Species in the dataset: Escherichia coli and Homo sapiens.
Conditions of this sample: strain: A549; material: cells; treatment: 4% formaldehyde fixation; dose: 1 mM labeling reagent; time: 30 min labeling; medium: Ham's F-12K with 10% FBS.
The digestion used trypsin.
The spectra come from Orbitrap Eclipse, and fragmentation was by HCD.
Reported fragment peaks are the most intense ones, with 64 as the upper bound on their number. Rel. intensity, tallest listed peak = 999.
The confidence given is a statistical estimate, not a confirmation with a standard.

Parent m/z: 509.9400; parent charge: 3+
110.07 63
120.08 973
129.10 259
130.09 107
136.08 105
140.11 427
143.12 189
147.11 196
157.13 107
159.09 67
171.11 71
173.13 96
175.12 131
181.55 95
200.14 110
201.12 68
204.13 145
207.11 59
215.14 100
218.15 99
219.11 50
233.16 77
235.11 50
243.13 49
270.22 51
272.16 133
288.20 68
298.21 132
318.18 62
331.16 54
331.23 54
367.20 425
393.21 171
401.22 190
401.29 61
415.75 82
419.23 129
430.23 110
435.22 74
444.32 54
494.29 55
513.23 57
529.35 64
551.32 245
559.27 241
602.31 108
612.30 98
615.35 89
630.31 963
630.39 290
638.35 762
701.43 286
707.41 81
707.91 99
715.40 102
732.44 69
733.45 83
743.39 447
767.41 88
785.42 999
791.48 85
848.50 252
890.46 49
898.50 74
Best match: KSDVEAIFSK[Propionyl]YGK
ID confidence: very likely
Modifications: propionylation on K10 | Chemical formula: C70H110N16O22 | Error: +0.1 ppm | Cleavages seen: 10 of 12 | Precursor neutral mass: 1526.798 Da
Marked peaks: 785.42: y6, 120.08: immonium F, 630.31: b6, 638.35: y5, 743.39: b7, 367.20: y3, 129.10: y1-H2O, 551.32: y4, 559.27: b5, 147.11: y1, 401.22: internal FSK[Propionyl]-H2O, 393.21: y6++, 204.13: y2, 272.16: internal SK[Propionyl], 419.23: internal FSK[Propionyl], 430.23: b4, 602.31: a6, 130.09: y1-NH3, 136.08: immonium Y, 715.40: a7, 612.30: b6-H2O, 767.41: y6-H2O, 898.50: y7, 435.22: internal SK[Propionyl]Y, 207.11: internal FS-CO, 331.16: b3, 235.11: internal FS, 890.46: b8